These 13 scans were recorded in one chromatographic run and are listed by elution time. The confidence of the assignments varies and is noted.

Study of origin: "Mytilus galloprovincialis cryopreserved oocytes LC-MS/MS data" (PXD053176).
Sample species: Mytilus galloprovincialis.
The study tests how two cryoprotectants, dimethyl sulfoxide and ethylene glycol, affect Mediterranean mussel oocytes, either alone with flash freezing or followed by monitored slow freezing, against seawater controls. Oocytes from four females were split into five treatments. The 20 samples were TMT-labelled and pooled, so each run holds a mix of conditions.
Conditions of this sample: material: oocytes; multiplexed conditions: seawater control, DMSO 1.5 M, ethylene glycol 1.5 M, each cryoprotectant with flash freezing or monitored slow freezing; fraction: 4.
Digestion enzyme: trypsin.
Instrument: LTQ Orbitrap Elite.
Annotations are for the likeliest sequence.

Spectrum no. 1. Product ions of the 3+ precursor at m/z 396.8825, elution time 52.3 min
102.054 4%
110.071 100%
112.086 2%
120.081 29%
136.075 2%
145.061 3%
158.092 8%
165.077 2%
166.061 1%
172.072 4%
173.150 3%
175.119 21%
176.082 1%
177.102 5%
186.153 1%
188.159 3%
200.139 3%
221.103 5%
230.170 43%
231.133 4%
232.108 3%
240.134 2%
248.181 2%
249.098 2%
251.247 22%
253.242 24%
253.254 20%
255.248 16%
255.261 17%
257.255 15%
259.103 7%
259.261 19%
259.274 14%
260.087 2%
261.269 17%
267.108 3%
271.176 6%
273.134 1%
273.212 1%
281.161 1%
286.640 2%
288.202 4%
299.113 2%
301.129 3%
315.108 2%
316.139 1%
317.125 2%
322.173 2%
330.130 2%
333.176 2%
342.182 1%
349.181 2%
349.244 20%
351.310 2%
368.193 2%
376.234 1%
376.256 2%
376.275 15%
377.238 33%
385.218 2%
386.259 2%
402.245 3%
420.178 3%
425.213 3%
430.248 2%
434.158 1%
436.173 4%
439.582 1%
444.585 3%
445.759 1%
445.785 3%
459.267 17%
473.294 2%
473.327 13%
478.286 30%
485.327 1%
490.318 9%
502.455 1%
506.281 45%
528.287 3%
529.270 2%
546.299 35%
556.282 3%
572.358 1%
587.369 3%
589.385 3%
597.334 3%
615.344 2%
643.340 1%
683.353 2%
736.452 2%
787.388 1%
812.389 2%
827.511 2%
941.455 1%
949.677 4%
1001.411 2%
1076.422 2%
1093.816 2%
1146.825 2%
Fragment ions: Imm-E = 102.054; Imm-H = 110.071; Imm-R-NH3 = 112.086; Imm-F = 120.081; int. SG = 145.061; y1-NH3 = 158.092; int. GN = 172.072; y1 = 175.119; tag ion = 230.170; int. EH-H2O = 249.098; int. SGN = 259.103; int. EH = 267.108; y2-NH3 = 271.176; y2 = 288.202; b3++ = 322.173; y6-H2O++ = 333.176; y6++ = 342.182; a1 = 349.244; b1 = 377.238; y3-NH3 = 385.218; y3 = 402.245; y4 = 459.267; a2 = 478.286; b2 = 506.281; y5-H2O = 528.287; y5-NH3 = 529.270; y5 = 546.299; a3 = 615.344; b3 = 643.340; y6 = 683.353; b5 = 787.388
Interpretation: (+229.16)-FEHSGNLR
Assignment confidence: firm, 99%
Lower-ranked matches: none found

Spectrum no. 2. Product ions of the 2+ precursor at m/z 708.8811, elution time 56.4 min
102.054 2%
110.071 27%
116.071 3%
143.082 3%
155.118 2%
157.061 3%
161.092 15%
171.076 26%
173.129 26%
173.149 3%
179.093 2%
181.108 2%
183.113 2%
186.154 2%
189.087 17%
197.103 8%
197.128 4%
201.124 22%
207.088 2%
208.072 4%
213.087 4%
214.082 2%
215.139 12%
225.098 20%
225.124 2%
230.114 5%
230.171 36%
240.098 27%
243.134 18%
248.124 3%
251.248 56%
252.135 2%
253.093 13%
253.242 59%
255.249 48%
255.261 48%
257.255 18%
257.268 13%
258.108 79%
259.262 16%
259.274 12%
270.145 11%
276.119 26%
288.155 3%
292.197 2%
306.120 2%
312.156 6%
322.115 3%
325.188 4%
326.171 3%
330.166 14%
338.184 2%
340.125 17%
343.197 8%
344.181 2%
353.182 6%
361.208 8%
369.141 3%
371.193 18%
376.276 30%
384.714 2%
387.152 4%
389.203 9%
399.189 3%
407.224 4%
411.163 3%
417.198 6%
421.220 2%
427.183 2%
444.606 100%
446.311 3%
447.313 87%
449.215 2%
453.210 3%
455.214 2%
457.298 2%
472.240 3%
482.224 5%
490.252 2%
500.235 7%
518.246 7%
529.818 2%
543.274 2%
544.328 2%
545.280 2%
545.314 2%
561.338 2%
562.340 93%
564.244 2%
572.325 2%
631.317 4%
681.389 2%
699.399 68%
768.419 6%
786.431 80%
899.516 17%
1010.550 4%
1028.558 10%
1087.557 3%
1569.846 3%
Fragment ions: Imm-E = 102.054; Imm-H = 110.071; a2 = 161.092; b2-H2O = 171.076; int. SL-CO = 173.129; int. SL-H2O = 183.113; b2 = 189.087; int. SH-CO = 197.103; int. SL = 201.124; int. SH-H2O = 207.088; int. LE-CO = 215.139; int. SH = 225.098; int. LE-H2O = 225.124; tag ion = 230.171; int. LE = 243.134; a3 = 248.124; int. HD = 253.093; b3-H2O = 258.108; int. SSL-H2O = 270.145; b3 = 276.119; int. SSL = 288.155; int. SLE-H2O = 312.156; int. SHD-H2O = 322.115; int. SLE = 330.166; int. ISH = 338.184; int. SHD = 340.125; a4 = 361.208; b4-H2O = 371.193; y1 = 376.276; y5-H2O++ = 384.714; b4 = 389.203; int. SHDA = 411.163; int. SSLE = 417.198; y2 = 447.313; int. ISHD = 453.210; a5 = 490.252; b5-H2O = 500.235; b5 = 518.246; y3-H2O = 544.328; y3-NH3 = 545.314; y3 = 562.340; y4-H2O = 681.389; y4 = 699.399; y5-H2O = 768.419; y5 = 786.431; y6 = 899.516; y7-H2O = 1010.550; y7 = 1028.558
Interpretation: TSSLEISHDAK(+229.16)
Assignment confidence: firm, 99%
Lower-ranked matches: none found

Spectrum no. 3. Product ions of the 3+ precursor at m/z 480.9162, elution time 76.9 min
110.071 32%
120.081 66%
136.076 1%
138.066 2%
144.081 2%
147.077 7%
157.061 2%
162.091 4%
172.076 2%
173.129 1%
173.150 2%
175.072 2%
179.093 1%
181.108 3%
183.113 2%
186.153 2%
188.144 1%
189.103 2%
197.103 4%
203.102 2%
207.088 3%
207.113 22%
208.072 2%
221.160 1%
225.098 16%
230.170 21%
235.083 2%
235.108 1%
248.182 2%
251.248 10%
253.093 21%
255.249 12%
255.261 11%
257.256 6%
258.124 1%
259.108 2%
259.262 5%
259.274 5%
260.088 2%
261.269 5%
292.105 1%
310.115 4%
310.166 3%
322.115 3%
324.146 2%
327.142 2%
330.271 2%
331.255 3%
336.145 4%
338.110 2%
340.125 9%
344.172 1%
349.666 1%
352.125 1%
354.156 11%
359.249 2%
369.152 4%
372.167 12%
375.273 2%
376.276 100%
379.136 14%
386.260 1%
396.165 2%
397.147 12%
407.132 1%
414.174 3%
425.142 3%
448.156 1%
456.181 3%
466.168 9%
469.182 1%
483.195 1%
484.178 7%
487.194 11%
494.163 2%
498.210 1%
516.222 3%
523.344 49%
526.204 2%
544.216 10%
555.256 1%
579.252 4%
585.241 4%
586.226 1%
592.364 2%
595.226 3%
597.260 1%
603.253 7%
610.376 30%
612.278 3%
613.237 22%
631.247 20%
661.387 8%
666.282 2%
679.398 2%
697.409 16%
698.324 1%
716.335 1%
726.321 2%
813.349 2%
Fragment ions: Imm-H = 110.071; Imm-F = 120.081; int. SS-CO = 147.077; int. SS-H2O = 157.061; int. SS = 175.072; int. SH-CO = 197.103; int. SH-H2O = 207.088; a2 = 207.113; int. SH = 225.098; tag ion = 230.170; b2 = 235.108; int. HD = 253.093; int. DGS = 260.088; int. HDG = 310.115; int. SHD-H2O = 322.115; int. SHD = 340.125; a3 = 344.172; b3-H2O = 354.156; y1-NH3 = 359.249; b3 = 372.167; y1 = 376.276; int. SHDG = 397.147; b4-H2O = 469.182; b4 = 487.194; a5 = 516.222; y2 = 523.344; b5-H2O = 526.204; b5 = 544.216; y3-H2O = 592.364; a6 = 603.253; y3 = 610.376; b6-H2O = 613.237; b6 = 631.247; y4-H2O = 679.398; y4 = 697.409; b7-H2O = 726.321; b8-H2O = 813.349
Interpretation: FSHDGSISSFK(+229.16)
Assignment confidence: firm, 99%
Lower-ranked matches: none found

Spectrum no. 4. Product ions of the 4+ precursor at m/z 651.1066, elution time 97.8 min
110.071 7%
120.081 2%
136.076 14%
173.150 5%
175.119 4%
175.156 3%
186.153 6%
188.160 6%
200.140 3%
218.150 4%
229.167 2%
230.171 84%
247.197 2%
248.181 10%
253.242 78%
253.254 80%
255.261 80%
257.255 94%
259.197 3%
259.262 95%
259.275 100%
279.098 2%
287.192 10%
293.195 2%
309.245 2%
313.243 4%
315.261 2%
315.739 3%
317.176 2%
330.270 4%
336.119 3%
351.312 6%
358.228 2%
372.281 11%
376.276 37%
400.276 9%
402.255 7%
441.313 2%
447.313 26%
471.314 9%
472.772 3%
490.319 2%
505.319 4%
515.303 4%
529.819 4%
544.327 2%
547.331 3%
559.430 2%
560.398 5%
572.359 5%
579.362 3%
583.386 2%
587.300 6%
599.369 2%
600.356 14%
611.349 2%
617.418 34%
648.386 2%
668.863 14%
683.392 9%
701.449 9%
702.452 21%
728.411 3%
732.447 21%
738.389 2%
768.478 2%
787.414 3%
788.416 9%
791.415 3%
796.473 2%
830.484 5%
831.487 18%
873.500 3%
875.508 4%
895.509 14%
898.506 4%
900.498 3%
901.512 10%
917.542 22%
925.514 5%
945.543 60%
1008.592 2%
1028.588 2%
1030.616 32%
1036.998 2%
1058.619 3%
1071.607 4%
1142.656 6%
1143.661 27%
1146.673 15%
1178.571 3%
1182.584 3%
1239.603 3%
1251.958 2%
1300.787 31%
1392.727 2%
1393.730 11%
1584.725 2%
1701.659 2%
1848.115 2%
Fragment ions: none
Interpretation: unassigned

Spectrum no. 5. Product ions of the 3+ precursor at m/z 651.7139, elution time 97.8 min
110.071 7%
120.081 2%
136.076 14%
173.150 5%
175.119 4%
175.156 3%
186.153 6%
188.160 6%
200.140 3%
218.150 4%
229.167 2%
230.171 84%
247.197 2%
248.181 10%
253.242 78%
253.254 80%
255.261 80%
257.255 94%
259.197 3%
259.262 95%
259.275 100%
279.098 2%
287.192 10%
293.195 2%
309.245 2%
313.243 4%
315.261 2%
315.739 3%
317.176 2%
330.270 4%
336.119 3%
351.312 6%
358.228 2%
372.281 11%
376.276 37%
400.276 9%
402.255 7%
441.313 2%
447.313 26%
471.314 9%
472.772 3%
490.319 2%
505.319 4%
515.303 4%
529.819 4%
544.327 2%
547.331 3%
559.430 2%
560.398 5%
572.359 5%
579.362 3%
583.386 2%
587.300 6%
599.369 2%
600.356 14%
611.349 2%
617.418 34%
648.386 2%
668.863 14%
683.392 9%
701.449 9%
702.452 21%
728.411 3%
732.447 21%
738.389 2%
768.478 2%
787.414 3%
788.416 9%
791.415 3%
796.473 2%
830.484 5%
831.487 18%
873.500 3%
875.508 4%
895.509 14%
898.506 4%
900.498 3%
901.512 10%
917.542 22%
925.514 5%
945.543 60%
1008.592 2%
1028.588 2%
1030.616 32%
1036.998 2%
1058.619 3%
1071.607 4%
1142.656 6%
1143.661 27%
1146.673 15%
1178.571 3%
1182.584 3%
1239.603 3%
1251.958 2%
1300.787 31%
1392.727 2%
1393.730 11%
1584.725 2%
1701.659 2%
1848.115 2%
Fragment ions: Imm-Y = 136.076; tag ion = 230.171; int. YN(+0.98)G = 336.119; y1 = 376.276; y2 = 447.313; b5++ = 529.819; a1 = 559.430; y3 = 560.398; b6++ = 611.349; y4 = 617.418; b7++ = 668.863; b2 = 702.452; y5 = 732.447; y6 = 895.509; a4 = 917.542; b4 = 945.543; y7 = 1008.592; b5 = 1058.619; b8 = 1393.730
Interpretation: (+229.16)-K(+229.16)DENIYN(+0.98)GIAK(+229.16)
Assignment confidence: firm, 99%
Lower-ranked matches: none found

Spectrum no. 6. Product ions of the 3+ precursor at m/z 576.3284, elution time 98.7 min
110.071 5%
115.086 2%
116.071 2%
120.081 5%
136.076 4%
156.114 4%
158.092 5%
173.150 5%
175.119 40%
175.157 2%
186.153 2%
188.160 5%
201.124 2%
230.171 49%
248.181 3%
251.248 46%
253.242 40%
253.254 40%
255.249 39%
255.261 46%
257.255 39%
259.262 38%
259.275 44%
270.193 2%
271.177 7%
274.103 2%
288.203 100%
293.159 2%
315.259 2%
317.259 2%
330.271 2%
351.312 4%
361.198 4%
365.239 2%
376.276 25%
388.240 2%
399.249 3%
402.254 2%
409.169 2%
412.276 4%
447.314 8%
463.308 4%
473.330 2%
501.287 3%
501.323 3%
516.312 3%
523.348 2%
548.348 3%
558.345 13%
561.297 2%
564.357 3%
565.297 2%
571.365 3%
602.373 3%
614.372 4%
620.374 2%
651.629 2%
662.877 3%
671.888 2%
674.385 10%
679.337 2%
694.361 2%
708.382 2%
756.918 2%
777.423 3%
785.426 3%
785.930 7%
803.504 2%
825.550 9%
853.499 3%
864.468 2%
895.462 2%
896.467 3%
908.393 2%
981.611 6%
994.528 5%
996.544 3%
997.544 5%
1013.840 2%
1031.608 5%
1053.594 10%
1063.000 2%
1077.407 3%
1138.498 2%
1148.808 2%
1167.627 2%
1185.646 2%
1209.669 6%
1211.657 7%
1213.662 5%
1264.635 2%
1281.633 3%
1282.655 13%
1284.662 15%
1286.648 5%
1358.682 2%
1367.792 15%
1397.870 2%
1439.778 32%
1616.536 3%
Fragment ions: y1-NH3 = 158.092; y1 = 175.119; tag ion = 230.171; y2-H2O = 270.193; y2-NH3 = 271.177; int. TGD = 274.103; y2 = 288.203; b3++ = 402.254; int. D(+21.98)ITG = 409.169; y5 = 561.297; b8++ = 662.877; y6 = 674.385; b3 = 803.504; b5 = 1053.594; b9 = 1439.778
Interpretation: (+229.16)-K(+229.16)SELDITGDIR plus a sodium ion in place of a proton (+21.982 Da), site not determined
Assignment confidence: good, 90%
Lower-ranked matches: none found

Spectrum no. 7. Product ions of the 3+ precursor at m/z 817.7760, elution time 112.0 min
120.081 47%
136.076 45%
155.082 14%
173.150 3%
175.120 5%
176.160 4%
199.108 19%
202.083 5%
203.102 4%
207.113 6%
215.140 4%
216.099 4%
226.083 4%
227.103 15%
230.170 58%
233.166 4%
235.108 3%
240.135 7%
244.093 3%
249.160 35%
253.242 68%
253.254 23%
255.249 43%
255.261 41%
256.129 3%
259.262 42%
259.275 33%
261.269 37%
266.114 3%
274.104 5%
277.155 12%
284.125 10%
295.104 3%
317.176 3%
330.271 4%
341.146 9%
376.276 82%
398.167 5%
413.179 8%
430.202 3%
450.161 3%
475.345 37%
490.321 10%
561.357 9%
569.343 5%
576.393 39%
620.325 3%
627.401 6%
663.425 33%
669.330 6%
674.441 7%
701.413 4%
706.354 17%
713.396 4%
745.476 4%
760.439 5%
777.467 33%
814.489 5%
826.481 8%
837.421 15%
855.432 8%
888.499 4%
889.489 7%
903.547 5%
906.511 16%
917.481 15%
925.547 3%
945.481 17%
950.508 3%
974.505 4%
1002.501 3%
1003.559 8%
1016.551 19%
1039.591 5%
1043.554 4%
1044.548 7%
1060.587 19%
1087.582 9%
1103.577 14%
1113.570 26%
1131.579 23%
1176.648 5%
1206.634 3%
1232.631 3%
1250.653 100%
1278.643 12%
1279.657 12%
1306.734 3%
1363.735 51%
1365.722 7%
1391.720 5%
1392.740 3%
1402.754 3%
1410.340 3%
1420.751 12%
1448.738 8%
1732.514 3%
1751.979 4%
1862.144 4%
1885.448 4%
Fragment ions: Imm-F = 120.081; Imm-Y = 136.076; tag ion = 230.170; int. PAA = 240.135; a2 = 249.160; int. GPE-H2O = 266.114; int. TGD = 274.104; b2 = 277.155; int. GPE = 284.125; int. PEN = 341.146; y1 = 376.276; int. GPEN = 398.167; int. TGDR = 430.202; y2 = 475.345; y3 = 576.393; y4 = 663.425; b6 = 706.354; y5-NH3 = 760.439; y5 = 777.467; y6-H2O = 888.499; y6-NH3 = 889.489; y6 = 906.511; a9 = 917.481; b9 = 945.481; y7 = 1003.559; a10 = 1016.551; y8-NH3 = 1043.554; b10 = 1044.548; y8 = 1060.587; b11-H2O = 1113.570; b11 = 1131.579; a12 = 1250.653; b12 = 1278.643
Interpretation: YLTGDRPAAVSFIGPENSTVK(+229.16)
Assignment confidence: firm, 99%
Lower-ranked matches: none found

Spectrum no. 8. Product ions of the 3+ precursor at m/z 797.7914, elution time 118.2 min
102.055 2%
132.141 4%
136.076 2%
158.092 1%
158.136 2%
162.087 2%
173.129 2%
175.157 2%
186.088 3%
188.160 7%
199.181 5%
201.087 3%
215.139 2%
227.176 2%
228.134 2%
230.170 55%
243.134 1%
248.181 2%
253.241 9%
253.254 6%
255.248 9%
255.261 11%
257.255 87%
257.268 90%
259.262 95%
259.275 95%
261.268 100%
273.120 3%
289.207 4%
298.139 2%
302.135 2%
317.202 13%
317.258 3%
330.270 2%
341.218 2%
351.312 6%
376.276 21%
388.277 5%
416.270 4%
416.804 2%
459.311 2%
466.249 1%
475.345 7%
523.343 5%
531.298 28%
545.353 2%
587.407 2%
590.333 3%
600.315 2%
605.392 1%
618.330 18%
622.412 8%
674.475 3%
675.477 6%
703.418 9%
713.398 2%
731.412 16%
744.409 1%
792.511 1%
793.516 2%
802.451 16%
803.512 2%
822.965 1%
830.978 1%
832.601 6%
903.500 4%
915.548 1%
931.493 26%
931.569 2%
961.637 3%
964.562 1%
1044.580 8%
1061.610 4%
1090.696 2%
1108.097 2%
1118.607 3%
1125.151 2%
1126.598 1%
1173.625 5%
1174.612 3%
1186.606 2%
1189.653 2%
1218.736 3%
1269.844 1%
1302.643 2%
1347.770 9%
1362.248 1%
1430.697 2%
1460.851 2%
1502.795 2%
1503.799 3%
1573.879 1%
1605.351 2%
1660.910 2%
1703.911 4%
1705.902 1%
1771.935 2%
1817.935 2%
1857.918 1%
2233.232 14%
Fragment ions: Imm-E = 102.055; tag ion = 230.170; a1 = 289.207; int. VDS = 302.135; b1 = 317.202; y1 = 376.276; a2 = 388.277; b2 = 416.270; y3++ = 416.804; y2 = 475.345; b3 = 531.298; y5++ = 545.353; a4 = 590.333; b4-H2O = 600.315; b4 = 618.330; a5 = 703.418; b5-H2O = 713.398; b5 = 731.412; int. EQEK(+229.16) = 744.409; b6 = 802.451; y10++ = 830.978; y3 = 832.601; a7 = 903.500; b7 = 931.493; y4 = 961.637; b8 = 1044.580; b9 = 1173.625; y6 = 1218.736
Interpretation: (+229.16)-SVDSLAEIEEQEK(+229.16)VK(+229.16)
Assignment confidence: fair, 75%
Lower-ranked matches: something unlisted (speculative, 25%)

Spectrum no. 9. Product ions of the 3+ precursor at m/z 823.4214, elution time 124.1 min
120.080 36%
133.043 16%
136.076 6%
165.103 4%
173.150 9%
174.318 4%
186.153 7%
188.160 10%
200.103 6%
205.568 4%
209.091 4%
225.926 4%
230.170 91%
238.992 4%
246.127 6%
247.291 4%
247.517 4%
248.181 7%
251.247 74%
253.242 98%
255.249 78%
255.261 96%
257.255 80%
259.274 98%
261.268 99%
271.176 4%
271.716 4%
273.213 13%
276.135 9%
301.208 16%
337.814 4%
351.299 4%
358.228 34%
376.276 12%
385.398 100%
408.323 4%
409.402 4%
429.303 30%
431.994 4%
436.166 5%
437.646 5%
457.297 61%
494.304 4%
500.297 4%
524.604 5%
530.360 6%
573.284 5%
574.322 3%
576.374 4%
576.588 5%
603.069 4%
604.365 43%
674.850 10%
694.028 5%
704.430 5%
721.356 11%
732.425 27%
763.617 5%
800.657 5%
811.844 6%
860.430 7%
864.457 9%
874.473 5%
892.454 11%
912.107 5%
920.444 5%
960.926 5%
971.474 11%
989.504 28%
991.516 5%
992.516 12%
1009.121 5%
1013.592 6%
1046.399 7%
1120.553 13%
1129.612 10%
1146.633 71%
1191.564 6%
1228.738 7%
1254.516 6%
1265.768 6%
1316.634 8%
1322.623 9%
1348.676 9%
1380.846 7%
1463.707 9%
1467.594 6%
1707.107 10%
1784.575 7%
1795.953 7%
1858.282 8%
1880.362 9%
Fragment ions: Imm-F = 120.080; Imm-C(cam) = 133.043; tag ion = 230.170; a1 = 273.213; b1 = 301.208; b2 = 358.228; a3 = 429.303; int. FQC(+57.02) = 436.166; b3 = 457.297; a4 = 576.374; b4 = 604.365; y10++ = 674.850; a5 = 704.430; y4 = 721.356; b5 = 732.425; y5-NH3 = 860.430; a6 = 864.457; b6 = 892.454; b8 = 1120.553; y8-NH3 = 1129.612; y8 = 1146.633; b10 = 1322.623; y10 = 1348.676; y11 = 1463.707
Interpretation: (+229.16)-AGVFQC(+57.02)IDSN(+0.98)GVIRK(+229.16)DDD
Assignment confidence: firm, 98%
Lower-ranked matches: none found

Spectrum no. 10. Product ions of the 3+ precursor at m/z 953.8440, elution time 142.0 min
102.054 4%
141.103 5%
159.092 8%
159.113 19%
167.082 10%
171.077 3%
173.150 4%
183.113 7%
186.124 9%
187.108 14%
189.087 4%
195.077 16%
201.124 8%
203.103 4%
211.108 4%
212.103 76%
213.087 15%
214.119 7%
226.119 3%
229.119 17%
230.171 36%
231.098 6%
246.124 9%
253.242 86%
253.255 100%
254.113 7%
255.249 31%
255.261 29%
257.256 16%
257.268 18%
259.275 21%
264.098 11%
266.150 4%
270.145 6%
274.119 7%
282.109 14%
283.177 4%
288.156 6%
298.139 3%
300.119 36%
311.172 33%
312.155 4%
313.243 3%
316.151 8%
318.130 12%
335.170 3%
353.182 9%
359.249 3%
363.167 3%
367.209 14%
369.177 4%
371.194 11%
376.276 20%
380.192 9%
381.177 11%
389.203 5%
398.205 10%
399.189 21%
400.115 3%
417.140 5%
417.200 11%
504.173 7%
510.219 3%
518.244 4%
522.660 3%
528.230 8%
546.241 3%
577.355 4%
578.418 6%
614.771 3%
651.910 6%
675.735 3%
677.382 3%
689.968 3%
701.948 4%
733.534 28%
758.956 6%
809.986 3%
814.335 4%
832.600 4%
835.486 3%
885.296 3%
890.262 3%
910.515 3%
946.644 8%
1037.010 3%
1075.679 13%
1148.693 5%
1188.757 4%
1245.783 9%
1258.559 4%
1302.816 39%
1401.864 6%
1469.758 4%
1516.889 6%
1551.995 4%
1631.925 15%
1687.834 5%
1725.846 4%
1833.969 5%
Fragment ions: a1 = 102.054; Imm-W = 159.092; a2 = 203.103; b2-H2O = 213.087; int. VGG = 214.119; tag ion = 230.171; b2 = 231.098; int. TSV-H2O = 270.145; int. TSV = 288.156; int. SVE-H2O = 298.139; b3-H2O = 300.119; int. VPN = 311.172; int. SVE = 316.151; b3 = 318.130; y1-NH3 = 359.249; y1 = 376.276; a4 = 389.203; int. PNVS = 398.205; b4-H2O = 399.189; int. WDD = 417.140; b4 = 417.200; int. SWDD = 504.173; a5 = 518.244; b5-H2O = 528.230; b5 = 546.241; y8++ = 651.910; y2 = 733.534; y10++ = 758.956; y3 = 832.600; y4 = 946.644; y5 = 1075.679; y6 = 1188.757; y7 = 1245.783; y8 = 1302.816; y9 = 1401.864; y10 = 1516.889; y11 = 1631.925
Interpretation: ETSVEVPNVSWDDVGGLENVK(+229.16)K(+229.16)
Assignment confidence: firm, 99%
Lower-ranked matches: none found

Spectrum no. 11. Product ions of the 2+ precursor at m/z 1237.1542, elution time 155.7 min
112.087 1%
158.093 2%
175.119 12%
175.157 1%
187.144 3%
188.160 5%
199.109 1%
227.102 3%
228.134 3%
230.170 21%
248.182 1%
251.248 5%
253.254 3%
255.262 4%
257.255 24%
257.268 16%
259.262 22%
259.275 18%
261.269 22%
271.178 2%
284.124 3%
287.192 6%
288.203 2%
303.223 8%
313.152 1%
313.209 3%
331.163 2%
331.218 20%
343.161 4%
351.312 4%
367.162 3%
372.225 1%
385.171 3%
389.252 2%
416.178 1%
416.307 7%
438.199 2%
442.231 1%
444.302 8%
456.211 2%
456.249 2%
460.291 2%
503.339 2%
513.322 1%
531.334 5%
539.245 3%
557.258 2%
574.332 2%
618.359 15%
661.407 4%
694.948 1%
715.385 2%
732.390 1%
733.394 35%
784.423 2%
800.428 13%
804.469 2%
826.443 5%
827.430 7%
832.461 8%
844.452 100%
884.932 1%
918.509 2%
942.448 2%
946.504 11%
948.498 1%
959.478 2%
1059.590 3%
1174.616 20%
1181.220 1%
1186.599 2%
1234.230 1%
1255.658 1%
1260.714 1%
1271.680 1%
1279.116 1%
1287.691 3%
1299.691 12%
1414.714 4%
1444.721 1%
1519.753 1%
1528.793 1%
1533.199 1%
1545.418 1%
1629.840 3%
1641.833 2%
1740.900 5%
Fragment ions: Imm-R-NH3 = 112.087; y1-NH3 = 158.093; y1 = 175.119; int. PE-CO = 199.109; int. PE = 227.102; int. NL = 228.134; tag ion = 230.170; y2-NH3 = 271.178; int. PEG = 284.124; y2 = 288.203; a1 = 303.223; int. GTAT = 331.163; b1 = 331.218; int. NLD = 343.161; y3-NH3 = 372.225; int. PEGT = 385.171; y3 = 389.252; int. SDVN = 416.178; a2 = 416.307; int. DVNL = 442.231; b2 = 444.302; int. PEGTA = 456.211; y4 = 460.291; a3 = 503.339; b3-H2O = 513.322; b3 = 531.334; int. PEGTAT = 557.258; b4 = 618.359; b5-H2O = 715.385; b5 = 733.394; a6 = 804.469; y8-H2O = 826.443; y8-NH3 = 827.430; b6 = 832.461; y8 = 844.452; a7 = 918.509; y9-NH3 = 942.448; b7 = 946.504; y9 = 959.478; b8 = 1059.590; b9 = 1174.616; y11 = 1186.599; b10 = 1287.691; y12 = 1299.691; y13 = 1414.714; b13 = 1629.840; y15 = 1641.833; y16 = 1740.900
Interpretation: (+229.16)-TISSDVNLDILNDPEGTATLR
Assignment confidence: fair, 75%
Lower-ranked matches: something unlisted (speculative, 25%)

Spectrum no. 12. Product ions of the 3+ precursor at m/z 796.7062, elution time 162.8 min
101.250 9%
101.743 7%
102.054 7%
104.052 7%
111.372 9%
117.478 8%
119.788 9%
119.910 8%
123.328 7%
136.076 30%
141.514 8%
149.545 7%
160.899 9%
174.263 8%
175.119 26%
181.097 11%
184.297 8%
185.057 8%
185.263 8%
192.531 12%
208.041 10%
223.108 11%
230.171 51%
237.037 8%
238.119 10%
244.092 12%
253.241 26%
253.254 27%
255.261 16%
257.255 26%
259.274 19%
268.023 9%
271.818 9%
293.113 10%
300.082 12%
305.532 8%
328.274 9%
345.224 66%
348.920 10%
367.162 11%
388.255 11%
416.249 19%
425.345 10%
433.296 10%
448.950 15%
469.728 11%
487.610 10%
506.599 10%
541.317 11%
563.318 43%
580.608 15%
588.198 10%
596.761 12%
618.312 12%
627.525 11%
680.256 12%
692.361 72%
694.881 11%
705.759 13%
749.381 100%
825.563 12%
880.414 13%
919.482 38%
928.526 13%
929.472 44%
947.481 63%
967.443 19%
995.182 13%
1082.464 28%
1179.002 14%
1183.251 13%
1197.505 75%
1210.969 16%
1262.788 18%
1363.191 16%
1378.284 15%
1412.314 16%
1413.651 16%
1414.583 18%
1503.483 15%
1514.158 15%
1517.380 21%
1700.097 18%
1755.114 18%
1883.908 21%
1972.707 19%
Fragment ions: Imm-E = 102.054; Imm-M = 104.052; Imm-Y = 136.076; y1 = 175.119; tag ion = 230.171; y3 = 345.224; a1 = 388.255; b1 = 416.249; b2 = 563.318; b3 = 692.361; b4 = 749.381; y7 = 880.414; a6 = 919.482; b6-H2O = 929.472; b6 = 947.481; y8 = 967.443; y9 = 1082.464; y10 = 1197.505
Interpretation: (+229.16)-WFEGPTMIDDSYEQN(+0.98)GIR
Assignment confidence: firm, 99%
Lower-ranked matches: none found

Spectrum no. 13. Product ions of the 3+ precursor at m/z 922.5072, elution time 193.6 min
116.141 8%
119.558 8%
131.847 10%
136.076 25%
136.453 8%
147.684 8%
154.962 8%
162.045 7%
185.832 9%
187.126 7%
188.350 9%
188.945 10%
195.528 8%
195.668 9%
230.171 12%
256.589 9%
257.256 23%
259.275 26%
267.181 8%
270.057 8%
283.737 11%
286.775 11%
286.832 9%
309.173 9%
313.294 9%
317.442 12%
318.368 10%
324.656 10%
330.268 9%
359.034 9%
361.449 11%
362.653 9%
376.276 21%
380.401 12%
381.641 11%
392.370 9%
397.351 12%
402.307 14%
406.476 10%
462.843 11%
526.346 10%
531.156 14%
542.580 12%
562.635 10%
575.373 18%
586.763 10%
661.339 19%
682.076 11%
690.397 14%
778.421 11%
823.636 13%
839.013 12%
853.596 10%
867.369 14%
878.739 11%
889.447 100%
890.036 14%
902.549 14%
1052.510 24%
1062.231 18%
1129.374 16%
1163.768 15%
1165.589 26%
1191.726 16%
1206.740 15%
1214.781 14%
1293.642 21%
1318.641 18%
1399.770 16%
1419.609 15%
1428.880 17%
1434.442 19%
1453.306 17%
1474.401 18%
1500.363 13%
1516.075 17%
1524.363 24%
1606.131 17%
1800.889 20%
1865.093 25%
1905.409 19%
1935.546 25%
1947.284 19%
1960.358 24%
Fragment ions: Imm-Y = 136.076; tag ion = 230.171; y1 = 376.276; y3 = 575.373; b4 = 661.339; y4 = 690.397; b6 = 889.447; y6 = 902.549; b7 = 1052.510; b8 = 1165.589; b9 = 1293.642
Interpretation: (+229.16)-SNTELDYLQEGIGTLLVDQAK(+229.16)
Assignment confidence: tentative, 40%
Lower-ranked matches: something unlisted (tentative, 60%)